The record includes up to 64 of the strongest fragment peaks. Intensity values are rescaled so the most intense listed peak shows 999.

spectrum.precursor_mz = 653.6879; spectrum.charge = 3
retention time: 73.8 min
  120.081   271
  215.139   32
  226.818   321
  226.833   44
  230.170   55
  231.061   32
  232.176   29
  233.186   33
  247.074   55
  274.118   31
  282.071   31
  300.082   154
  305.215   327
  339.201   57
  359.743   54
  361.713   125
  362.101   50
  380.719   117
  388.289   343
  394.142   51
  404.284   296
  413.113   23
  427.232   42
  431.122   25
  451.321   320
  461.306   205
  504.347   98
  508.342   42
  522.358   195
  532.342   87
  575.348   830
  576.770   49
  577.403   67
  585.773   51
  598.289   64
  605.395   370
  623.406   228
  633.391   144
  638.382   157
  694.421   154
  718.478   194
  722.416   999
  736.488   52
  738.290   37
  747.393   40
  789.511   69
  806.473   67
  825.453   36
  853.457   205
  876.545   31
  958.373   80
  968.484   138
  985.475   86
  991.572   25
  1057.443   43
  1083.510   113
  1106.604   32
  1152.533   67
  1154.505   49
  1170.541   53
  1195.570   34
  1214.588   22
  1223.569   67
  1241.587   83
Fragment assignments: 451.321 -> y1 +K(+304.21) | 522.358 -> y2 +A | 605.395 -> y3 +T(-18.01) | 718.478 -> y4 +I | 359.743 -> y4^2+ | 789.511 -> y5 +A | 876.545 -> y6 +S | 991.572 -> y7 +D | 1106.604 -> y8 +D | 404.284 -> b1 +(+304.21)-V | 461.306 -> b2 +G | 575.348 -> b3 +N | 722.416 -> b4 +F | 853.457 -> b5 +M | 968.484 -> b6 +D | 1083.510 -> b7 +D | 1170.541 -> b8 +S | 1241.587 -> b9 +A | 504.347 -> y2-H2O | 1152.533 -> b8-H2O | 1223.569 -> b9-H2O | 694.421 -> a4 | 231.061 -> internal-DD | 247.074 -> internal-MD | 339.201 -> internal-AIT(-18.01)A | 362.101 -> internal-MDD | 394.142 -> internal-FMD | 120.081 -> imm F | 305.215 -> cleaved tag
Assignment: (+304.21)-VGNFMDDSAIT(-18.01)AK(+304.21)
How sure: 85%
Modified residues: a TMTpro tag on the N-terminus, dehydration on T11 and a TMTpro tag on K13; Calculated monoisotopic mass: 1958.0428 Da; Explained intensity: 66%; Bonds covered: 12 of 12; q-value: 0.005; Residues whose order the peaks leave open: none

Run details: The protease here was trypsin. Data were collected on Orbitrap Fusion Lumos.